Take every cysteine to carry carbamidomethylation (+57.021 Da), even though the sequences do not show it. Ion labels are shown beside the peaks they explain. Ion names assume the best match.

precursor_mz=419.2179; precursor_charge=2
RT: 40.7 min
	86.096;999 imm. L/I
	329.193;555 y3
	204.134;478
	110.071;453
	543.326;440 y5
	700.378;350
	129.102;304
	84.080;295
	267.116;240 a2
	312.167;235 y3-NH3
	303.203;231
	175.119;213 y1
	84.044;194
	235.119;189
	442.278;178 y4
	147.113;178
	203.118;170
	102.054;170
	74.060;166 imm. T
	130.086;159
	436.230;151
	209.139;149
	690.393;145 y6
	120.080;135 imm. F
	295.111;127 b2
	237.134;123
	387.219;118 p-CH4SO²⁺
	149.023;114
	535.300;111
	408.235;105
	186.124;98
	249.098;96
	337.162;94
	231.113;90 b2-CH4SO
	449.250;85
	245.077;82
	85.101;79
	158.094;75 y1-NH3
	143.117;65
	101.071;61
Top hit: M(ox)FTIPGR
How sure: almost certain, 99%
Other candidates: -
Molecular formula: C37H60N10O10S | Precursor mass error: -0.3 ppm | Bonds covered: 5 of 6 | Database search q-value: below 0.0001 | Protein match: Eukaryotic translation initiation factor 3 subunit 7, putative (TGME49_317720, A0A125YUR1) | Protein's organism: Toxoplasma gondii

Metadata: Species of origin: Toxoplasma gondii ME49. The sample: strain: ME49; extract: in-gel tryptic digest. Proteolysis: trypsin. Mass spectrometer used: Orbitrap Eclipse.